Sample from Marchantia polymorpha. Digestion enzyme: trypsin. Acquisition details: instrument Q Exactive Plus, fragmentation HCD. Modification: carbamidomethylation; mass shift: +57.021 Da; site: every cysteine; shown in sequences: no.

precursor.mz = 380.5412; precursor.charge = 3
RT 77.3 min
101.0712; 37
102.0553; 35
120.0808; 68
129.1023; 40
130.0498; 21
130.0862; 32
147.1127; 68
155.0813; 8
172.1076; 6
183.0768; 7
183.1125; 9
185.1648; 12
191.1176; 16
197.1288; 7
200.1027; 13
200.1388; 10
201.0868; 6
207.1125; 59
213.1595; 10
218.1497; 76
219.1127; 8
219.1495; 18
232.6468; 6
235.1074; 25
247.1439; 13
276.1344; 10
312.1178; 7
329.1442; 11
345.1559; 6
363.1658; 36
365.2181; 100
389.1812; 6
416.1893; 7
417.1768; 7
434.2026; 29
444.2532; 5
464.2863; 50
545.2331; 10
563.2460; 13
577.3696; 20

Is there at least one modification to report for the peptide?
The answer is no.

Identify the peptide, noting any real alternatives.
1. SFQAELVFAK, secure

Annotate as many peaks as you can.
147.1127  y1 +K
218.1497  y2 +A
365.2181  y3 +F
183.1125  y3++
464.2863  y4 +V
232.6468  y4++
577.3696  y5 +L
235.1074  b2 +SF
363.1658  b3 +Q
434.2026  b4 +A
563.2460  b5 +E
129.1023  y1-H2O
130.0862  y1-NH3
200.1388  y2-H2O
444.2532  y8-H2O++
345.1559  b3-H2O
416.1893  b4-H2O
417.1768  b4-NH3
545.2331  b5-H2O
207.1125  a2
172.1076  QA-CO internal
183.0768  AE-H2O internal
185.1648  LV-CO internal
191.1176  FA-CO internal
200.1027  QA internal
201.0868  AE internal
213.1595  LV internal
219.1127  FA internal
219.1495  VF-CO internal
247.1439  VF internal
276.1344  FQ internal
329.1442  QAE internal
101.0712  imm(Q)
102.0553  imm(E)
120.0808  imm(F)

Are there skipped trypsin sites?
The peptide contains none.

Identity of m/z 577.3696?
m/z 577.3696 is y5: the last 5 residues (LVFAK), charge 1+.

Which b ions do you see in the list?
b2, b3, b4 and b5.

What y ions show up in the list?
y1, y2, y3, y4 and y5.